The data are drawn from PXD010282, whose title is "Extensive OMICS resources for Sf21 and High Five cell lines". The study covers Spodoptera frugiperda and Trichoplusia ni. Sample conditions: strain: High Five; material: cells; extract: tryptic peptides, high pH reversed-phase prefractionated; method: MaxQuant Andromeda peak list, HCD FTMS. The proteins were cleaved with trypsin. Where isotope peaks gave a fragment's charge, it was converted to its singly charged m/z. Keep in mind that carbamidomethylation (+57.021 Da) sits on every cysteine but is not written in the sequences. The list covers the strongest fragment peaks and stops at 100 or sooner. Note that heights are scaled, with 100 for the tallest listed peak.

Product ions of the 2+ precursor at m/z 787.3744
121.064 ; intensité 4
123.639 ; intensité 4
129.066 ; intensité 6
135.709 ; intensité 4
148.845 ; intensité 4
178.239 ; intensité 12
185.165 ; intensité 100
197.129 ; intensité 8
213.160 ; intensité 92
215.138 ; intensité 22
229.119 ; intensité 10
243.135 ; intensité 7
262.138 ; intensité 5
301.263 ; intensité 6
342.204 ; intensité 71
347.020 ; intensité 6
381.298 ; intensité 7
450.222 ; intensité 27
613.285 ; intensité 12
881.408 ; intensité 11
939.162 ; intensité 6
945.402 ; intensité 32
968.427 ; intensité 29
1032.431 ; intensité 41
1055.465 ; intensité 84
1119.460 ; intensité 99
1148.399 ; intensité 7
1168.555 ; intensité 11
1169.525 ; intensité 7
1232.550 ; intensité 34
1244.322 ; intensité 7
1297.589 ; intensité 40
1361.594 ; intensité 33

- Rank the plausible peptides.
  LVEISSGQM(ox)YSTDK [99%]

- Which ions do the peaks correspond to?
  185.165 a2, 213.160 b2, 215.138 int(EI-CO), 229.119 int(VE), 243.135 int(EI), 262.138 y2, 342.204 b3, 450.222 y4, 613.285 y5, 881.408 y8-CH4SO, 945.402 y8, 1032.431 y9, 1055.465 y10-CH4SO, 1119.460 y10, 1168.555 y11-CH4SO, 1232.550 y11, 1297.589 y12-CH4SO, 1361.594 y12

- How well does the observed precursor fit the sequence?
  The theoretical m/z is 787.3743, which gives an error of +0.1 ppm.

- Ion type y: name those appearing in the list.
  y2, y4, y5, y8, y9, y10, y11 and y12.